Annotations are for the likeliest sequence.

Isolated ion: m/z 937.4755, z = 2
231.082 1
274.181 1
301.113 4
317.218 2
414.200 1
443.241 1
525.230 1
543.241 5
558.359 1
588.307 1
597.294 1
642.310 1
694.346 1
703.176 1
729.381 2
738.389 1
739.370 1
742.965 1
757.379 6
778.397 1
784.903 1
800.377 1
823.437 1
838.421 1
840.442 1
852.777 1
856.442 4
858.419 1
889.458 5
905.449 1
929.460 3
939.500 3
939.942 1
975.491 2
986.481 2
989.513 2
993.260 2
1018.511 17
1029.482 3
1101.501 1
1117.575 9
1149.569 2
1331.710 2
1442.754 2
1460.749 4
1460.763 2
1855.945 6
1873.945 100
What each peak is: y_3 at 317.218, y_5 at 558.359, y_8 at 889.458, y_9 at 1018.511, y_10 at 1117.575, y_11 at 1331.710, y_12 at 1460.749, b_3 at 301.113, b_4 at 414.200, b_5 at 543.241, b_6 at 757.379, b_7 at 856.442, y_12-H2O at 1442.754, b_5-H2O at 525.230, b_6-H2O at 739.370, b_7-H2O at 838.421, a_6 at 729.381, p at 1873.945
Best hit: NDALEK(+86.04)VEDDTLQGLK 0.90
Calculated mass: 1872.9317 Da; Mass error: +2.6 ppm; Share of listed intensity explained: 77%; Backbone bonds with an ion: 8 of 15; From protein: Very long-chain specific acyl-CoA dehydrogenase, mitochondrial (Acadvl, P50544); Location: 123-138; Order not fixed by the main ion series: N1-A3, D9-T11, L12-Q13, G14-K16

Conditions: The sample comes from Mus musculus. Sample conditions: material: kidney. Cleaved with trypsin. Measured on timsTOF Pro. Peaks come from MaxQuant's processed lists, in which most multiply charged fragments are given as 1+.